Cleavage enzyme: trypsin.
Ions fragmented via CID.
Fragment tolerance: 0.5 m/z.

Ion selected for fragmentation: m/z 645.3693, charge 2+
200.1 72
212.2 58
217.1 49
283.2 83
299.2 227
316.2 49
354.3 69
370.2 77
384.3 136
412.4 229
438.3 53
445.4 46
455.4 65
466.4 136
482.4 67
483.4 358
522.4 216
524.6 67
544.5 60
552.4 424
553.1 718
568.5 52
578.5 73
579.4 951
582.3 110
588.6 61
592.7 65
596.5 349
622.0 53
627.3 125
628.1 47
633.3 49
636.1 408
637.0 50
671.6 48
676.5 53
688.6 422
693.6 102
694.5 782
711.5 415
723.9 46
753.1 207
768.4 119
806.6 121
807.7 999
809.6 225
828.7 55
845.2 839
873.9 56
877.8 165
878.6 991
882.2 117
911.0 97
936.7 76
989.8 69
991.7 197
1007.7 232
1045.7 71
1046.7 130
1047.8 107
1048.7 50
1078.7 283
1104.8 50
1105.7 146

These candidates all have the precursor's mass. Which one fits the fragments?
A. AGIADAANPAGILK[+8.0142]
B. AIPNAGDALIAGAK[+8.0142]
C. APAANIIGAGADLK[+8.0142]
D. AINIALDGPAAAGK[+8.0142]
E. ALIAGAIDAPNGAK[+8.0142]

AINIALDGPAAAGK[+8.0142], labeled D. Series b and y, matched ions: 3 for A, 8 for B, 1 for C, 20 for D and 4 for E.

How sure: 0.99
Fragment annotation: 212.2 is y2, 283.2 is y3, 354.3 is y4, 522.4 is y6, 579.4 is y7, 694.5 is y8, 807.7 is y9, 878.6 is y10, 991.7 is y11, 1105.7 is y12, 299.2 is b3, 412.4 is b4, 483.4 is b5, 596.5 is b6, 711.5 is b7, 768.4 is b8, 936.7 is b10, 1007.7 is b11, 1078.7 is b12, 676.5 is y8-H2O, 466.4 is b5-NH3, 578.5 is b6-H2O, 693.6 is b7-H2O, 384.3 is a4, 455.4 is a5, 568.5 is a6, 636.1 is precursor-H2O^2+